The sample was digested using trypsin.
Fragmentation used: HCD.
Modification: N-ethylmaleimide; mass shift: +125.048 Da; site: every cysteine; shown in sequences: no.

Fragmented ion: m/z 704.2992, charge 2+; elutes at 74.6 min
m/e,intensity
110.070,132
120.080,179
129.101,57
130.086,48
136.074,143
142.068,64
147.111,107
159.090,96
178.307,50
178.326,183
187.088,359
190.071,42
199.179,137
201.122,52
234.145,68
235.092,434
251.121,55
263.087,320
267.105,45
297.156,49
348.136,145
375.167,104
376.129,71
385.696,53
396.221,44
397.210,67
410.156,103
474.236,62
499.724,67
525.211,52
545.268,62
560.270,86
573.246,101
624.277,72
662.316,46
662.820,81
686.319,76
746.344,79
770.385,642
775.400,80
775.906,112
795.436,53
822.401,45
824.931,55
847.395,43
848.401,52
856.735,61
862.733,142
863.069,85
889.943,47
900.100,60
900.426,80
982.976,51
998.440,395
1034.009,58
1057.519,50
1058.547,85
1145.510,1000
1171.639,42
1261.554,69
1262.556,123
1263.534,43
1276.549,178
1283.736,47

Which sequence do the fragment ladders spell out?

Precursor (2+) at m/z 704.2992: neutral mass 1406.584 Da.

For the y series, read from the C-terminus and start from water plus a proton (19.018):
y1 147.111: +128.093 = K
y2 375.167: +228.056 = C(+125.05)
y3 474.236: +99.069 = V
y4 545.268: +71.032 = A
y6 770.385: +225.117 = a mass that would fit P + Q
y7 998.440: +228.055 = C(+125.05)
y8 1145.510: +147.070 = F
y9 1276.549: +131.039 = M
Between the last y ion and the whole peptide (MH+): 131.04 = M

b series | from N-terminus | start H+ (1.007):
b2 263.087: +262.080 = a mass that would fit D + F, or D + M(+15.99), or M + M
b3 410.156: +147.069 = F

What the steps support is MMFC<225.117>AVCK; they leave the rest open.

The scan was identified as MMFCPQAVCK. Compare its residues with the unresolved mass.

225.117: PQ, 225.111 by calculation
The peptide's calculated mass is 1406.586 Da.

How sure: almost certain
Fragment ions: {"120.080": "imm. F", "129.101": "y1-H2O", "130.086": "y1-NH3", "147.111": "y1", "235.092": "a2", "263.087": "b2", "297.156": "internal PQA", "348.136": "internal FC-CO", "375.167": "y2", "376.129": "internal FC", "385.696": "y6++", "396.221": "internal PQAV", "410.156": "b3", "474.236": "y3", "499.724": "y7++", "525.211": "internal CPQA", "545.268": "y4", "624.277": "internal PQAVC", "770.385": "y6", "998.440": "y7", "1145.510": "y8", "1276.549": "y9"}